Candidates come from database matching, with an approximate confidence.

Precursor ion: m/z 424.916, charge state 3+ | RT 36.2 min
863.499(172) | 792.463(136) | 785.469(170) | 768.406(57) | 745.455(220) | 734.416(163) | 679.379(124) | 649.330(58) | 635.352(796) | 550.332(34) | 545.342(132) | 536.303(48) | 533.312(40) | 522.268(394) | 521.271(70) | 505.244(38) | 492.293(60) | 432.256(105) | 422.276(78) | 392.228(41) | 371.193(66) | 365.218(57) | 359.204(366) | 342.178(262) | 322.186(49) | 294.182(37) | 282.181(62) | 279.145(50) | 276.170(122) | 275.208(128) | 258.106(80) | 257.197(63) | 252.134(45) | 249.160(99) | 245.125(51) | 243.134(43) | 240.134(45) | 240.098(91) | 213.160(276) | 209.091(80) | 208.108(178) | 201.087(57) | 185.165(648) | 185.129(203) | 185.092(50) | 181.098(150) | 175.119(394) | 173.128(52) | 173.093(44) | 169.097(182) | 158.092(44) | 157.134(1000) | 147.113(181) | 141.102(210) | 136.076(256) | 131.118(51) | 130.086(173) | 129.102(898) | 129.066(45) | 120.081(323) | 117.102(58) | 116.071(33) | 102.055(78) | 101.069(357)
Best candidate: AIQPALEQFKK (prob. 0.98)
PTMs: none
Calculated monoisotopic mass: 1271.7238 Da
Cleavages seen: 8 of 10
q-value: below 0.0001
Order taken from the database: A1-I2, Q3-P4
Matched peaks: imm E = 102.06, imm F = 120.08, y1-H2O = 129.10, y1-NH3 = 130.09, y1 = 147.11, a2 = 157.13, b2 = 185.13, y2-H2O = 257.20, y2 = 275.21, internal-PAL = 282.18, internal-LEQ = 371.19, b4-H2O = 392.23, y3 = 422.28, y7++ = 432.26, y4-NH3 = 533.31, y4 = 550.33, y5 = 679.38, y6 = 792.46, y7 = 863.50
Probable co-eluting peptide: IVIYPSR [z=2] - y1 = 175.12, b2 = 213.16, y3 = 359.20, y4 = 522.27, y5 = 635.35, y6 = 734.42

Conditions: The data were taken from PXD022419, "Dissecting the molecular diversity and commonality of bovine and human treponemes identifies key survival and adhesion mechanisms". Experimental condition: material: cell pellet. The protease here was trypsin. The measurements were made on Q Exactive.